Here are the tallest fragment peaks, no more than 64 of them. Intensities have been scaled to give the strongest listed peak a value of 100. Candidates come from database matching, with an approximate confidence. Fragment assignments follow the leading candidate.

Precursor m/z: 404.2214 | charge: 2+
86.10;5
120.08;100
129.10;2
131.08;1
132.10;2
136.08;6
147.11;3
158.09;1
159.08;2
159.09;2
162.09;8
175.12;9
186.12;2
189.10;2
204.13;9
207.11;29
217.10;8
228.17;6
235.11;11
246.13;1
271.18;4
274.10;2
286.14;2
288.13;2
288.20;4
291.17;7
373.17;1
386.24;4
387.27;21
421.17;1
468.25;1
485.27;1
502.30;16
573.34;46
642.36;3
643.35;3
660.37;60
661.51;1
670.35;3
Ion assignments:
| m/z | ion |
|---|---|
| 175.12 | y1 +R |
| 288.20 | y2 +L |
| 387.27 | y3 +V |
| 502.30 | y4 +D |
| 573.34 | y5 +A |
| 660.37 | y6 +S |
| 235.11 | b2 +FS |
| 421.17 | b4 +AD |
| 158.09 | y1-NH3 |
| 271.18 | y2-NH3 |
| 485.27 | y4-NH3 |
| 642.36 | y6-H2O |
| 217.10 | b2-H2O |
| 288.13 | b3-H2O |
| 207.11 | a2 |
| 131.08 | internal SA-CO |
| 159.08 | internal SA |
| 274.10 | internal SAD |
| 286.14 | internal ADV |
| 373.17 | internal SADV |
| 86.10 | immonium L/I |
| 120.08 | immonium F |
Top hit: FSADVLR
Match probability: 0.99
Other possibilities: none
Modified residues: none
Elemental formula: C36H58N10O11
Theoretical neutral mass: 806.4287 Da
Matched intensity: 84%
Backbone bonds with an ion: 6 of 6
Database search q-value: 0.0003
Protein: Beta-galactoside alpha-2,6-sialyltransferase 1 (ST6GAL1, A0A9L0RTW4)
Order taken from the database: none

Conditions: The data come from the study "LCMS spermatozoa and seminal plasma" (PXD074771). Sample: Equus caballus. Peptides were generated by digestion with trypsin. The spectra come from Q Exactive HF, and fragmentation was by HCD.